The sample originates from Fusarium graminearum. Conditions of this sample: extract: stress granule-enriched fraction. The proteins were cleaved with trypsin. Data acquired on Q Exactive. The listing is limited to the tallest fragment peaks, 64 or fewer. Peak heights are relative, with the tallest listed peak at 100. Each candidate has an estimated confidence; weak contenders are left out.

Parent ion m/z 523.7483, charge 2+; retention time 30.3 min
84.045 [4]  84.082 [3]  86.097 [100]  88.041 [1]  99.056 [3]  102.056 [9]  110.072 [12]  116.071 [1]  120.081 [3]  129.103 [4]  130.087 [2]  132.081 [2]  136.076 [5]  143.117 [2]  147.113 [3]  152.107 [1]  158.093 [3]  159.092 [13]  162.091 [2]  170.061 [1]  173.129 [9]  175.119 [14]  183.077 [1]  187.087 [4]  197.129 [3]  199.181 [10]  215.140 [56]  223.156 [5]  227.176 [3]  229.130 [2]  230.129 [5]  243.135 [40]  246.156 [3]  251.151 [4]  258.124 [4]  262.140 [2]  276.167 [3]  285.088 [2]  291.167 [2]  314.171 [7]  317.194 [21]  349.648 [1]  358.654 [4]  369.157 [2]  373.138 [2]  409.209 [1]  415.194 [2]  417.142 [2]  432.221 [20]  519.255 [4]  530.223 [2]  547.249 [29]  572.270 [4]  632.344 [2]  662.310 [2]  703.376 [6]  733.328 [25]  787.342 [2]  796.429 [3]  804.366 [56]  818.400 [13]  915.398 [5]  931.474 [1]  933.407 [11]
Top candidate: LEAWDDAAR - 99%
Chemical formula: C45H67N13O16 | Calculated monoisotopic mass: 1045.4829 Da | Intensity explained: 77% | Bonds covered: 8 of 8 | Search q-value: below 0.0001 | Protein: Peptidyl-prolyl cis-trans isomerase D (CPR6, Q4HXF6) | Stretches of unproven order: none
What each peak is: immonium L/I (86.097), y7 (804.366), a2 (215.140), b2 (243.135), y5 (547.249), y6 (733.328), y3 (317.194), y4 (432.221), y1 (175.119), immonium W (159.092), y8 (933.407), immonium E (102.056), b3 (314.171), internal AW-CO (230.129), y8-H2O (915.398), y6-NH3^2+ (358.654), internal AW (258.124), immonium E-H2O (84.045), y1-NH3 (158.093), y2 (246.156), internal WDD (417.142), y7-NH3 (787.342), y5-NH3 (530.223), y2-NH3 (229.130), internal DDAA (373.138), y4-NH3 (415.194), immonium D (88.041)